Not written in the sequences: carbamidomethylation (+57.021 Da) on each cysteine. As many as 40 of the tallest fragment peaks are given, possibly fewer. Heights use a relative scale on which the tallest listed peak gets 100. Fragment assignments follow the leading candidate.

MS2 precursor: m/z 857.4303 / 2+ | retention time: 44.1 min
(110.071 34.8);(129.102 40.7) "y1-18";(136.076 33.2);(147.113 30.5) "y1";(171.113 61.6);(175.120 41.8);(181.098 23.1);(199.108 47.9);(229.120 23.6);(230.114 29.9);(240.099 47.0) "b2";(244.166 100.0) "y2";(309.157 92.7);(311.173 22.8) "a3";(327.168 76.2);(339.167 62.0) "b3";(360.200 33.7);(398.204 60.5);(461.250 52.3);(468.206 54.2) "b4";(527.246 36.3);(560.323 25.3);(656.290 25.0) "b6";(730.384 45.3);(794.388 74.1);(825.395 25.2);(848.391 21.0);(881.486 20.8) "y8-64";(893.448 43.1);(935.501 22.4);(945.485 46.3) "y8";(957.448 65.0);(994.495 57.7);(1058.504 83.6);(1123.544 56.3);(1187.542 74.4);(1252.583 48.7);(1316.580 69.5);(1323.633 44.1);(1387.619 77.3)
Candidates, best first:
1. [-17.0265]-QQVESTLAM[+15.9949]QNLQPK, 99%
Matched intensity: 23%; Neutral mass: 1712.846 Da; Residues the ladder does not order: Q1-Q2, S5-T6, A8-Q13

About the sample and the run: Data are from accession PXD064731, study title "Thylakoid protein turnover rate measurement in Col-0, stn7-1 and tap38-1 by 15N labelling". Origin (species): Arabidopsis thaliana. The sample: strain: Col-0; genotype: wild type; treatment: 15N metabolic labelling. The digesting enzyme was trypsin. Data were collected with HCD fragmentation on Orbitrap Exploris 240.